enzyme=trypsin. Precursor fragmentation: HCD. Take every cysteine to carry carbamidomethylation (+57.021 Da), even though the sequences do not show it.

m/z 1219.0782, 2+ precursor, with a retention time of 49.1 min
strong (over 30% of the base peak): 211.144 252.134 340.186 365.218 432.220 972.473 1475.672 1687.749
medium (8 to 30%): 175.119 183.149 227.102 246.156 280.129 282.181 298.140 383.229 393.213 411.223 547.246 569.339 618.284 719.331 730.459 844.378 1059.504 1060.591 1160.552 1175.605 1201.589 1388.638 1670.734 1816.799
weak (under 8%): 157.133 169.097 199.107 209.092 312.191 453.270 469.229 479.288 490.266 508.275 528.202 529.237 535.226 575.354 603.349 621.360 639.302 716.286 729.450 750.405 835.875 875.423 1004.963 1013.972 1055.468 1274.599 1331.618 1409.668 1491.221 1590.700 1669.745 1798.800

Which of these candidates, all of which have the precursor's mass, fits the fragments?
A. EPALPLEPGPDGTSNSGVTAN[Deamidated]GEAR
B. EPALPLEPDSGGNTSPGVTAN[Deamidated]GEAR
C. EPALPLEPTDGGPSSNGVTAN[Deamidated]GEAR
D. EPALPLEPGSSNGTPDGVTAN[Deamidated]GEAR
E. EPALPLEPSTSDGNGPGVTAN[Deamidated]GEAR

Answer B: EPALPLEPDSGGNTSPGVTAN[Deamidated]GEAR. The matched b and y ions number 18 for A, 25 for B, 18 for C, 18 for D and 19 for E.

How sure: 0.99
Ions assigned: 175.119 [y1]; 246.156 [y2]; 432.220 [y4]; 547.246 [y5]; 618.284 [y6]; 719.331 [y7]; 875.423 [y9]; 972.473 [y10]; 1059.504 [y11]; 1160.552 [y12]; 1274.599 [y13]; 1331.618 [y14]; 1388.638 [y15]; 1475.672 [y16]; 1590.700 [y17]; 1687.749 [y18]; 844.378 [y18++]; 1816.799 [y19]; 1013.972 [y21++]; 227.102 [b2]; 298.140 [b3]; 411.223 [b4]; 508.275 [b5]; 621.360 [b6]; 750.405 [b7]; 529.237 [y5-H2O]; 1669.745 [y18-H2O]; 1670.734 [y18-NH3]; 1004.963 [y21-H2O++]; 209.092 [b2-H2O]; 280.129 [b3-H2O]; 393.213 [b4-H2O]; 490.266 [b5-H2O]; 603.349 [b6-H2O]; 199.107 [a2]; 383.229 [a4]; 169.097 [int PA]; 183.149 [int LP-CO]; 211.144 [int LP]; 282.181 [int PAL]; 340.186 [int PLE]; 453.270 [int LPLE]; 528.202 [int PDSGGN]; 639.302 [int PLEPDS]